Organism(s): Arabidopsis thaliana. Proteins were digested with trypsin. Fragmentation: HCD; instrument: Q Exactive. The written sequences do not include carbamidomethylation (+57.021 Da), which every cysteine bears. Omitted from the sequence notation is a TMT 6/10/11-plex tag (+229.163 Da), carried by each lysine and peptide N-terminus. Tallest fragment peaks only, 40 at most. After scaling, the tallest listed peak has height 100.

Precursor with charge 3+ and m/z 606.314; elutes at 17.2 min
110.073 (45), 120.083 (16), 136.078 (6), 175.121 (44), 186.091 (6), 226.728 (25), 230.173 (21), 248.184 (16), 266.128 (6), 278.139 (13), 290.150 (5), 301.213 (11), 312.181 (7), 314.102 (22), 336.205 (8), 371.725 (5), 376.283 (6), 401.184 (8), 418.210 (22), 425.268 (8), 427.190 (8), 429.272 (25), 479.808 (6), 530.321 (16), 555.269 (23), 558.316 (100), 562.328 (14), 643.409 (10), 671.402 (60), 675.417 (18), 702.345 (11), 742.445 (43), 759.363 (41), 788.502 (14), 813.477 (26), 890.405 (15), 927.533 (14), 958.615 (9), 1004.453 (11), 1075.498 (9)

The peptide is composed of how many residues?
Number of residues: 14.

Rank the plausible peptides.
AQELAANMGFHQDR
Conf.: 99%

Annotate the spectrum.
175.121 y1 | 290.150 y2 | 418.210 y3 | 555.269 y4 | 278.139 y4(2+) | 702.345 y5 | 759.363 y6 | 890.405 y7 | 1004.453 y8 | 1075.498 y9 | 301.213 b1 | 429.272 b2 | 558.316 b3 | 671.402 b4 | 742.445 b5 | 813.477 b6 | 401.184 y3-NH3 | 530.321 a3 | 643.409 a4 | 186.091 internal AN | 266.128 internal HQ | 110.073 immonium H | 120.083 immonium F | 230.173 tag ion

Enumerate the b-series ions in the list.
b1, b2, b3, b4, b5 and b6.

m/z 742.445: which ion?
The ion b5 accounts for m/z 742.445: the first 5 residues (AQELA), charge 1+.

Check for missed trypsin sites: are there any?
No site was missed.

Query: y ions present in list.
y1, y2, y3, y4, y5, y6, y7, y8 and y9.